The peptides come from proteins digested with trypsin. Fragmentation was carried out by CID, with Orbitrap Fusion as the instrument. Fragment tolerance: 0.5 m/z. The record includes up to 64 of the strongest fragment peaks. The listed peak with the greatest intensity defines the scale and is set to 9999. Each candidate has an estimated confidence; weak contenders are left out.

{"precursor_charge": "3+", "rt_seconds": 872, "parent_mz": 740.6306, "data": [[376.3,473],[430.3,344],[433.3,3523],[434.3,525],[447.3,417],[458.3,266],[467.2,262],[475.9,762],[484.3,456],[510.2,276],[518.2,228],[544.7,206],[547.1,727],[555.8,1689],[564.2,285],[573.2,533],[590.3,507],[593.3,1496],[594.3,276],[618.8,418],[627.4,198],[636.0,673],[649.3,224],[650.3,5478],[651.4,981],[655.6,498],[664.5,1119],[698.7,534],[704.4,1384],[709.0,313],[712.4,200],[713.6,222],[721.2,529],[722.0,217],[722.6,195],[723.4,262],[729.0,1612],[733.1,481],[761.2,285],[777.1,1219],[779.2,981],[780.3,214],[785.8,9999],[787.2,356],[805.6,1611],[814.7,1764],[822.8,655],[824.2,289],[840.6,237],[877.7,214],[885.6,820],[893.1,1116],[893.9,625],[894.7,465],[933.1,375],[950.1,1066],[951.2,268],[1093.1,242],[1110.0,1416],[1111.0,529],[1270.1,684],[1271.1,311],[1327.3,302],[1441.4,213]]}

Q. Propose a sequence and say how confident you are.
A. [TMT6plex]-NNDC[Carbamidomethyl]C[Carbamidomethyl]GC[Carbamidomethyl]C[Carbamidomethyl]GNEGC[Carbamidomethyl]GK[TMT6plex]
Probability correct: 99%
Lower-ranked matches: n/a

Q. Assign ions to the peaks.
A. [(785.8, "b11++"), (650.3, "y4"), (433.3, "y2"), (814.7, "b12++"), (555.8, "y8++ or b7++"), (805.6, "b12-H2O++ or b12-NH3++"), (593.3, "y3"), (1110.0, "b7 or y8"), (777.1, "b11-H2O++ or b11-NH3++"), (664.5, "y10++ or b9++"), (893.1, "b5 or y6"), (950.1, "b6 or y7"), (651.4, "y4 isotope"), (779.2, "y5"), (885.6, "b13-H2O++ or b13-NH3++"), (721.2, "b10++"), (434.3, "y2 isotope"), (733.1, "b4"), (824.2, "y12++"), (761.2, "y5-H2O"), (594.3, "y3 isotope"), (780.3, "y5 isotope"), (1441.4, "b10")]